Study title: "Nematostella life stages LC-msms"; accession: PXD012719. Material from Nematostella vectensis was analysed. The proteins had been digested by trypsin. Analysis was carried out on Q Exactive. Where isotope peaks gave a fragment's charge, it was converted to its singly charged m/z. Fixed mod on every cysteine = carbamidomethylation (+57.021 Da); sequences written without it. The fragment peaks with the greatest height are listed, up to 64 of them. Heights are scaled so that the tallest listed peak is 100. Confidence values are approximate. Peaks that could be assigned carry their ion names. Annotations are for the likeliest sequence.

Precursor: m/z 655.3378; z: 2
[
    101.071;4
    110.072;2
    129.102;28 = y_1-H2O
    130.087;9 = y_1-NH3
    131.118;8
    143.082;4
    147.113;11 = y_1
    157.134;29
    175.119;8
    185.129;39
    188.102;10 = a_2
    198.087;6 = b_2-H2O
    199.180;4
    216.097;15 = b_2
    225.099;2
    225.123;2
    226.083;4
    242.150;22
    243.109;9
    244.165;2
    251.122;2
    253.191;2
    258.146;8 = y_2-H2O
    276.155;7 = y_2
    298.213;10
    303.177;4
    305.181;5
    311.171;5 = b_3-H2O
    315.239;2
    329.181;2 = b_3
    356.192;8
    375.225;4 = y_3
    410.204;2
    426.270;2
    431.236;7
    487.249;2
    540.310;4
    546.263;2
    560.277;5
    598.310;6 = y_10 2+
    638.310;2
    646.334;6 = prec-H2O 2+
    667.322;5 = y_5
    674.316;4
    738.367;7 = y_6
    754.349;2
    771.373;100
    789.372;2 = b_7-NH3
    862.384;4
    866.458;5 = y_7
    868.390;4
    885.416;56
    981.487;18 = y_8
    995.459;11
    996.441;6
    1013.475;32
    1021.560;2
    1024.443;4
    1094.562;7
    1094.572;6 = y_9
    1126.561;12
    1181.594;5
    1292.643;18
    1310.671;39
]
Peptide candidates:
  NTIDKAYEVEK - 0.99
Modified residues: none
Elemental formula: C57H92N14O21
Theoretical neutral mass: 1308.6561 Da
Precursor error: +3.7 ppm